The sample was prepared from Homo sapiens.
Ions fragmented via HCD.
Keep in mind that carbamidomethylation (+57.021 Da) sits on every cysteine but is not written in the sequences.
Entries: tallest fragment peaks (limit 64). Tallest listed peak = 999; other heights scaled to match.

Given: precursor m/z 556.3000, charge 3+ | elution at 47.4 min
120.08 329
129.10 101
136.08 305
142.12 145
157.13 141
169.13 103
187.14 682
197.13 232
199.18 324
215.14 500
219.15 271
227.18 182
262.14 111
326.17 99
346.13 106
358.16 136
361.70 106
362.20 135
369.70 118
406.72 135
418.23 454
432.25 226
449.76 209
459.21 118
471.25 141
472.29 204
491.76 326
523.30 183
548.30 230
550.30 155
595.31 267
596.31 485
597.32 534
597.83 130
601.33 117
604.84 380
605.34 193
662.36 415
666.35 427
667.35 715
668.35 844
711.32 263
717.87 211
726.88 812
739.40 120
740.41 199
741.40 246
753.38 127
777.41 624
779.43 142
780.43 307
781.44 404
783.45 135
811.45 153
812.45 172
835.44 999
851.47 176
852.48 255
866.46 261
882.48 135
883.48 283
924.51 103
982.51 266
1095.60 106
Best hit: LTEDILFPHQ[Deamidated]PLSR (confidence 99%)
Mods: deamidation on Q10 | Formula: C76H119N19O23 | Monoisotopic mass: 1665.8726 Da | Mass error: +3.3 ppm | Explained intensity: 44% | Protein match: WD repeat-containing protein 20 (WDR20, Q8TBZ3) | Order not shown by the fragments: P11-R14
Ion assignments: 472.29 is y4, 601.33 is y5, 369.70 is y6^2+, 835.44 is y7, 418.23 is y7^2+, 982.51 is y8, 491.76 is y8^2+, 1095.60 is y9, 548.30 is y9^2+, 662.36 is y11^2+, 726.88 is y12^2+, 777.41 is y13^2+, 215.14 is b2, 459.21 is b4, 717.87 is y12-H2O^2+, 197.13 is b2-H2O, 326.17 is b3-H2O, 187.14 is a2, 550.30 is parent-H2O^3+, 199.18 is IL-CO internal, 227.18 is IL internal, 346.13 is TED internal, 358.16 is EDI internal, 120.08 is imm(F)